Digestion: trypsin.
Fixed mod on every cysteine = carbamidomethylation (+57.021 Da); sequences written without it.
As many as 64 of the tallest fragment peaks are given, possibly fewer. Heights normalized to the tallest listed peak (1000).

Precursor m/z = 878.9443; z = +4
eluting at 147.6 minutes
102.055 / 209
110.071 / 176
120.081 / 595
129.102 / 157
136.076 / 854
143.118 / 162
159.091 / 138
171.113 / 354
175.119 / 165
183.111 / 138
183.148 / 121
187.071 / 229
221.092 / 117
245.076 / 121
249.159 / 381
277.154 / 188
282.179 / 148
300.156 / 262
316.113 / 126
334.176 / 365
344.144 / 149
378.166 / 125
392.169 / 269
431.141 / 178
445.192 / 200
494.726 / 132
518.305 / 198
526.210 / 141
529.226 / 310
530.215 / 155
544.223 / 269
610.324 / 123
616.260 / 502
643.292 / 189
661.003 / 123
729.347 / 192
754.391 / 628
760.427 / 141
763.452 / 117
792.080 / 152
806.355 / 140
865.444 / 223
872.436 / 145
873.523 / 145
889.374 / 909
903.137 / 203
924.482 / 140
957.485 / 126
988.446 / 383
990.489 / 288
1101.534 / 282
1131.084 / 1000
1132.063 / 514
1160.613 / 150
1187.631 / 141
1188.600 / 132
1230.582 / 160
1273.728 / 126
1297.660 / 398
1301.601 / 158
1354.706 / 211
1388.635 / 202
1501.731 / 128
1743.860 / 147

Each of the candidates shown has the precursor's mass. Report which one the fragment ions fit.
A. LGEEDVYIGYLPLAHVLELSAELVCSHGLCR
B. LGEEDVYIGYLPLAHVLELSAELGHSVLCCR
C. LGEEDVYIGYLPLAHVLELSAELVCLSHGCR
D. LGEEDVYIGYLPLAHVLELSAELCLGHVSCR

Pick C, LGEEDVYIGYLPLAHVLELSAELVCLSHGCR. Looking at matched b and y ions, we get 27 for A, 24 for B, 30 for C and 24 for D.

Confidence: 99%
Fragment assignments: 1131.08 is y20++, 889.37 is y7, 136.08 is imm Y, 754.39 is y20+++, 616.26 is y5, 1297.66 is y23++, 988.45 is y8, 249.16 is internal YI-CO, 334.18 is internal YIG, 171.11 is b2, 529.23 is y4, 990.49 is y17++, 1101.53 is y9, 392.17 is y3, 544.22 is b5, 300.16 is b3, 187.07 is internal GE, 865.44 is y23+++, 102.06 is imm E, 903.14 is y24+++, 1388.64 is y12, 445.19 is y7++, 518.31 is internal PLAHV, 729.35 is y6, 643.29 is b6, 277.15 is internal YI, 431.14 is internal GEED, 110.07 is imm H, 175.12 is y1, 143.12 is a2, 1230.58 is y10, 1301.60 is y11, 792.08 is y21+++, 344.14 is internal EDV, 282.18 is internal PLA, 1743.86 is y15, 872.44 is y15++, 526.21 is b5-H2O, 1187.63 is y21++, 806.36 is b7, 494.73 is y8++, 1501.73 is y13, 316.11 is internal GEE, 957.49 is y25+++, 378.17 is internal DVY, 245.08 is internal ED, 221.09 is internal GY